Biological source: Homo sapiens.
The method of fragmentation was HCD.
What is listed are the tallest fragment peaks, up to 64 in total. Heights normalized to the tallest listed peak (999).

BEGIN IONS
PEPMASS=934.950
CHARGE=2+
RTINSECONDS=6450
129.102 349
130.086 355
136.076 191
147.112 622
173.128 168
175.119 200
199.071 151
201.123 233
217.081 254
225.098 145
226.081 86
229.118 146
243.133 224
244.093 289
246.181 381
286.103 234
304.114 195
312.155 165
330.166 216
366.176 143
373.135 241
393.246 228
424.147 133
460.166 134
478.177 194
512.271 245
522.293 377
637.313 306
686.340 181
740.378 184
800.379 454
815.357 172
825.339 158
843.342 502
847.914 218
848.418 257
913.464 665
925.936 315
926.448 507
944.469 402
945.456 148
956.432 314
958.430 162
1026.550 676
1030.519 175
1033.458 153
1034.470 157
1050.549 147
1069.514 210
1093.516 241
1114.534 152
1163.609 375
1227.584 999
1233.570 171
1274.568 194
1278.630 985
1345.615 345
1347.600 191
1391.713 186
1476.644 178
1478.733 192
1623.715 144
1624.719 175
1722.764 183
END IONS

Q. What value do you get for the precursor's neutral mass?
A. 1867.885 Da [(m/z − 1.00728) × 2].

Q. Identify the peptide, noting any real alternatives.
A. SSSESLN(deam)HLLYDEFVK (prob. 0.99)

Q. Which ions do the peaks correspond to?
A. 147.112 [y1 +K]; 246.181 [y2 +V]; 393.246 [y3 +F]; 522.293 [y4 +E]; 637.313 [y5 +D]; 800.379 [y6 +Y]; 913.464 [y7 +L]; 1026.550 [y8 +L]; 1163.609 [y9 +H]; 1278.630 [y10 +N(deam)]; 1391.713 [y11 +L]; 1478.733 [y12 +S]; 847.914 [y14^2 +SE]; 478.177 [b5]; 843.342 [b8 +LN(deam)H]; 956.432 [b9 +L]; 1069.514 [b10 +L]; 1347.600 [b12 +YD]; 1476.644 [b13 +E]; 1623.715 [b14 +F]; 1722.764 [b15 +V]; 129.102 [y1-H2O]; 130.086 [y1-NH3]; 244.093 [b3-H2O]; 373.135 [b4-H2O]; 460.166 [b5-H2O]; 825.339 [b8-H2O]; 925.936 [precursor-H2O^2]; 173.128 [int(SL-CO)]; 199.071 [int(SE-H2O)]; 201.123 [int(SL)]; 217.081 [int(SE)]; 229.118 [int(LN(deam))]; 286.103 [int(SSE-H2O)]; 304.114 [int(SSE)]; 312.155 [int(ESL-H2O)]; 330.166 [int(ESL)]; 366.176 [int(LN(deam)H)]; 136.076 [imm. Y]; 848.418 [y14^2+i]; 1624.719 [b14+i]

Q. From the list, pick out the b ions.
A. b5, b8, b9, b10, b12, b13, b14 and b15.

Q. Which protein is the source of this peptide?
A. DNA-dependent protein kinase catalytic subunit (PRKDC, P78527), residues 555 to 570.